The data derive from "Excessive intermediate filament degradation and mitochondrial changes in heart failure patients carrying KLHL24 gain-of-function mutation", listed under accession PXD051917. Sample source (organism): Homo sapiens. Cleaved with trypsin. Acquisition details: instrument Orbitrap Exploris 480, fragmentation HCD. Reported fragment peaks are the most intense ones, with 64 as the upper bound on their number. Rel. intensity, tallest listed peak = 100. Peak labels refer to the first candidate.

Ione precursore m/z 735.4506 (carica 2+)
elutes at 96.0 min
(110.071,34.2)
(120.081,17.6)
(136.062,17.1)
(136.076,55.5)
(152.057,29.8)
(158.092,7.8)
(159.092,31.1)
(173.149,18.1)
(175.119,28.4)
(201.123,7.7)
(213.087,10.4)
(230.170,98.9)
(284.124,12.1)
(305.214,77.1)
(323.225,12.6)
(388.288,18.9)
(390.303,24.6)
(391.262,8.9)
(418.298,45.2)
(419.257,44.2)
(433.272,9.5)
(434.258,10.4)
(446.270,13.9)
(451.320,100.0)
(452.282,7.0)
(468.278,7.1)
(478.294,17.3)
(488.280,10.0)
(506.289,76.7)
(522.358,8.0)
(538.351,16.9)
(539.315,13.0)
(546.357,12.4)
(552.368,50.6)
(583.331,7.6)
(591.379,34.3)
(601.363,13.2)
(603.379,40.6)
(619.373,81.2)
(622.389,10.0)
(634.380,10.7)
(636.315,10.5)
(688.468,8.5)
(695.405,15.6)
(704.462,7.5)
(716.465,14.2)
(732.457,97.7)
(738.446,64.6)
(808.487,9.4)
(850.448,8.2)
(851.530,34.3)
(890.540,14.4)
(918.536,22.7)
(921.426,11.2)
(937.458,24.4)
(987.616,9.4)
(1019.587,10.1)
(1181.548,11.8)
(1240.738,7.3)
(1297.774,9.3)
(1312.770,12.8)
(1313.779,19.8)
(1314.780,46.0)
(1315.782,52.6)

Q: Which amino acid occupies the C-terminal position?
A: That is lysine (K).

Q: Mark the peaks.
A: y1+ +K[TMTpro] = 451.320, y2+ +T = 552.368, y3+ +W = 738.446, y4+ +L = 851.530, b1+ +[TMTpro]-N = 419.257, b2+ +S = 506.289, b3+ +I = 619.373, b4+ +L = 732.457, b5+ +W = 918.536, b6+ +T = 1019.587, b2-H2O+ = 488.280, b3-H2O+ = 601.363, a1+ = 391.262, a2+ = 478.294, a3+ = 591.379, a4+ = 704.462, a5+ = 890.540, SI internal = 201.123, Imm-W = 159.092, cleaved tag = 305.214

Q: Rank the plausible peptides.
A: [TMTpro]-NSILWTK[TMTpro]
Conf.: 99%